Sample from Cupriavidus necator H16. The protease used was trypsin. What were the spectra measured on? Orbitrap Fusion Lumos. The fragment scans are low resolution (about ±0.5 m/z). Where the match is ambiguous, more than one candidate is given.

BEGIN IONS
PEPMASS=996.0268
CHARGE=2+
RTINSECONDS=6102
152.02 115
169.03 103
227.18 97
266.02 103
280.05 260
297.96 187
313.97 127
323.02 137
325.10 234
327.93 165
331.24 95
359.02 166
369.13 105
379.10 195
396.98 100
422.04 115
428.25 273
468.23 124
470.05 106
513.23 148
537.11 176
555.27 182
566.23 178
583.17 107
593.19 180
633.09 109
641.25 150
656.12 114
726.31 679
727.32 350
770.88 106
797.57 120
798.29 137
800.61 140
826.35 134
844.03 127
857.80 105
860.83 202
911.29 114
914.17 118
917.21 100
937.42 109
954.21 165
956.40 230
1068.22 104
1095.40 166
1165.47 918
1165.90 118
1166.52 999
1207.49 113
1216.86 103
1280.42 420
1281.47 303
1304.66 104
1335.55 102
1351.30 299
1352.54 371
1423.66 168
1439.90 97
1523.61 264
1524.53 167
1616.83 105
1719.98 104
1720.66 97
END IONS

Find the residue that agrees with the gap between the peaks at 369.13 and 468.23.
The spacing comes out at 99.10. That corresponds to valine (V), residue mass 99.07.

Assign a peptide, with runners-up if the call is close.
AVTPVTAADPLNDPNSPLAK
Estimated probability: 0.99
Could also be: none close

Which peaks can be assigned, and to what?
- y3 +LAK, 331.24
- y4 +P, 428.25
- y7 +PNS, 726.31
- y10 +LND, 1068.22
- y11 +P, 1165.47
- y11(2+), 583.17
- y12 +D, 1280.42
- y13 +A, 1351.30
- y15 +TA, 1523.61
- y17 +PV, 1719.98
- b4, 369.13
- b5 +V, 468.23
- b9, 826.35
- y9-H2O, 937.42
- a9, 798.29
- y7 M+1, 727.32
- y12 M+1, 1281.47
- y15 M+1, 1524.53

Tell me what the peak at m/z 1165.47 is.
Peak m/z 1165.47 -> y11: the last 11 residues (PLNDPNSPLAK), charge 1+.